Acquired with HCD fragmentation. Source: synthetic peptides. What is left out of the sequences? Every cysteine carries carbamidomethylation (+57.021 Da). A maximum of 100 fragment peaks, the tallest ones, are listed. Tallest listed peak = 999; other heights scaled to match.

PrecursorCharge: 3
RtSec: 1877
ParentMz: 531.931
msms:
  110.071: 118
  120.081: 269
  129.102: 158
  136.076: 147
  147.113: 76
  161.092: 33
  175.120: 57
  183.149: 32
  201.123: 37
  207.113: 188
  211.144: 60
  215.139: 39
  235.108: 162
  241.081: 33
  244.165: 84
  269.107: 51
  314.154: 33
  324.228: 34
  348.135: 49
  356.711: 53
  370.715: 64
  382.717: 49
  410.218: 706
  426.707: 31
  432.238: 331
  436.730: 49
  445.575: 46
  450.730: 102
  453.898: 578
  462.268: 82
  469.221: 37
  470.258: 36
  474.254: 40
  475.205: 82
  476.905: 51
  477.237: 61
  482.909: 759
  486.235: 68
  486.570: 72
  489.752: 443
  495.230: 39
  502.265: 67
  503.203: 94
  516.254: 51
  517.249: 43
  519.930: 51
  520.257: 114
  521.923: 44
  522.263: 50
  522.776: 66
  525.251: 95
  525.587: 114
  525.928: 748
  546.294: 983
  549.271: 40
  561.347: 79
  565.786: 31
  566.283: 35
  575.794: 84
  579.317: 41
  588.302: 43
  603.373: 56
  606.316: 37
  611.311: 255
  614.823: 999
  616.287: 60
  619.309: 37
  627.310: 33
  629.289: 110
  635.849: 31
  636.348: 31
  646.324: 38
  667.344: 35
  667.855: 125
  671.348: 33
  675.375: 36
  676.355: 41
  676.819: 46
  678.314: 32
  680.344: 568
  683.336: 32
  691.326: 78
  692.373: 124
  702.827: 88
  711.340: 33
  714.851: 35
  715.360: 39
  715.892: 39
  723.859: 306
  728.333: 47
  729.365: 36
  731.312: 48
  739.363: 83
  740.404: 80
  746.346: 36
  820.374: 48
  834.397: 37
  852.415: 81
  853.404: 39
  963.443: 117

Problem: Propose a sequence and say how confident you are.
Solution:
  FSMHLDSLSSTRGR | 0.99

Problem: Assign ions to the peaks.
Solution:
110.071: Imm-H
120.081: Imm-F
175.120: y1
201.123: int(SL)
207.113: a2
235.108: b2
269.107: int(MH)
348.135: b3-H2O
410.218: y11 3+
432.238: y8 2+
453.898: y12 3+
469.221: int(SMHL)
482.909: y13 3+
489.752: y9 2+
503.203: b4
525.928: precursor-H2O 3+
546.294: y10 2+
614.823: y11 2+
616.287: b5
646.324: y6-NH3
680.344: y12 2+
714.851: y13-H2O 2+
723.859: y13 2+
731.312: b6